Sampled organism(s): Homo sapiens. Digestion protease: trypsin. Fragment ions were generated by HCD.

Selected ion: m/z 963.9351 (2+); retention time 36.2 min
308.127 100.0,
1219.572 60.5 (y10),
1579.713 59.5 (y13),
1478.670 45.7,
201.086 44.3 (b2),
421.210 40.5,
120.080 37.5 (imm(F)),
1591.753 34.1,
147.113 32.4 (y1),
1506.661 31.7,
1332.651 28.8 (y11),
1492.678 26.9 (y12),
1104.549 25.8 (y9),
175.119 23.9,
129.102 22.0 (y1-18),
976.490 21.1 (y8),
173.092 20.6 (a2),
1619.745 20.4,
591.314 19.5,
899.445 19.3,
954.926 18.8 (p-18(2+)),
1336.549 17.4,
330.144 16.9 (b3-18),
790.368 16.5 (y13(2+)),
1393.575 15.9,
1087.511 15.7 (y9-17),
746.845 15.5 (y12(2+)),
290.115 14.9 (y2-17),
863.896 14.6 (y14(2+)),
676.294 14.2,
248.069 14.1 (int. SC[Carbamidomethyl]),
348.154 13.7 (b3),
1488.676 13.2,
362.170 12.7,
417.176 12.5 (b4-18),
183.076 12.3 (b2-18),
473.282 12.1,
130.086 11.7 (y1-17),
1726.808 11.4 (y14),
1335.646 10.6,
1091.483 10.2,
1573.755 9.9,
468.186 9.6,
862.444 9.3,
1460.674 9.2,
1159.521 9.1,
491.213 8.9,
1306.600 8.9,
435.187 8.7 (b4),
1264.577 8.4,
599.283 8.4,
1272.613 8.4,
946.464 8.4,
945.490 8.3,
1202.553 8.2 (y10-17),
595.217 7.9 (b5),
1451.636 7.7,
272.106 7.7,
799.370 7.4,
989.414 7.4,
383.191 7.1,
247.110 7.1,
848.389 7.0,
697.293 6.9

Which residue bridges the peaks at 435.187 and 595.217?
Gap of 160.030 observed, consistent with residue mass 160.031 for cysteine (C) with carbamidomethylation.

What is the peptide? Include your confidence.
1. EAFSC[Carbamidomethyl]IDQN[Deamidated]RDGIIC[Carbamidomethyl]K, probability 95%

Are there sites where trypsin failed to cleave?
The missed-cleavage count is 1, with no cut after R10.

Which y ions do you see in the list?
y1, y8, y9, y10, y11, y12, y13 and y14.